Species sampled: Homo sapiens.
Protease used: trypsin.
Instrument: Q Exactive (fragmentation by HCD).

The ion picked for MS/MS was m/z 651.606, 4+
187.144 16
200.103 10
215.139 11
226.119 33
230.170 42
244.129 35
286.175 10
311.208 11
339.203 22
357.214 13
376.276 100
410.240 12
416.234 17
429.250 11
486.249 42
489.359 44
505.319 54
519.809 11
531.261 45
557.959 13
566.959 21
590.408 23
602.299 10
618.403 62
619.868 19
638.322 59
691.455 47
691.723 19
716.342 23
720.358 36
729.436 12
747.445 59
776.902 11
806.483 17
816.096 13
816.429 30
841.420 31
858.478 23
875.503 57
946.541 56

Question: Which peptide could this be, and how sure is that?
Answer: [TMT6plex]-ADDANVVRDRDLEVDTTLK[TMT6plex]
Posterior probability: 99%
Not ruled out: none found

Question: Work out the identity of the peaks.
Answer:
187.14,internal-TL-CO
215.14,internal-TL
230.17,tag ion
376.28,y1
416.23,b2
486.25,b11+++
489.36,y2
531.26,b3
566.96,b13+++
590.41,y3
602.30,b4
638.32,b15+++
691.46,y4
691.72,y16+++
716.34,b5
720.36,b11-NH3++
776.90,b12-NH3++
806.48,y5
841.42,b13-NH3++